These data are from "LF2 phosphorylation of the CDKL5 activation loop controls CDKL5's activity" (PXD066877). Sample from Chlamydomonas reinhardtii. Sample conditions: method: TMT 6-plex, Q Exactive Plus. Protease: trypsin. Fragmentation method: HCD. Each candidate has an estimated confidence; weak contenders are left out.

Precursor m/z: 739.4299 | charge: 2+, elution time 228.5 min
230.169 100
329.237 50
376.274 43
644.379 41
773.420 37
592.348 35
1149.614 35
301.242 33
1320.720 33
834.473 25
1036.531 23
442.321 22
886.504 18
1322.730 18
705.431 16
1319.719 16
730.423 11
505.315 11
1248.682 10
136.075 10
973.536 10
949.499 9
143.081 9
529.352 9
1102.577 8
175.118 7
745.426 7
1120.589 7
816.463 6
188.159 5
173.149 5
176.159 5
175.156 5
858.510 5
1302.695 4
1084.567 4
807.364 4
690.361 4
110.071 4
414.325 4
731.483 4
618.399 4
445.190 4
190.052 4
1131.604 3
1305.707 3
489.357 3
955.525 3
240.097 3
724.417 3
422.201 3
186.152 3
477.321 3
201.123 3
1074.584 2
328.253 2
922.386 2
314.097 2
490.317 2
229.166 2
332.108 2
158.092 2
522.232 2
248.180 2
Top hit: [TMT6plex]-VLSDEISEK[TMT6plex]
Assignment confidence: 0.99
Modifications: a TMT 6/10/11-plex tag on the N-terminus and a TMT 6/10/11-plex tag on K9; Backbone bonds with an ion: 8 of 8; Measured neutral mass: 1476.845 Da
Annotation:
  201.123 internal LS
  230.169 cleaved tag
  301.242 a1
  314.097 internal SDE-H2O
  329.237 b1
  332.108 internal SDE
  376.274 y1
  414.325 a2
  442.321 b2
  445.190 internal LSDE
  505.315 y2
  529.352 b3
  592.348 y3
  644.379 b4
  705.431 y4
  730.423 precursor-H2O++
  745.426 a5
  773.420 b5
  816.463 y5-H2O
  834.473 y5
  858.510 a6
  886.504 b6
  949.499 y6
  955.525 b7-H2O
  973.536 b7
  1036.531 y7
  1074.584 a8
  1084.567 b8-H2O
  1102.577 b8
  1131.604 y8-H2O
  1149.614 y8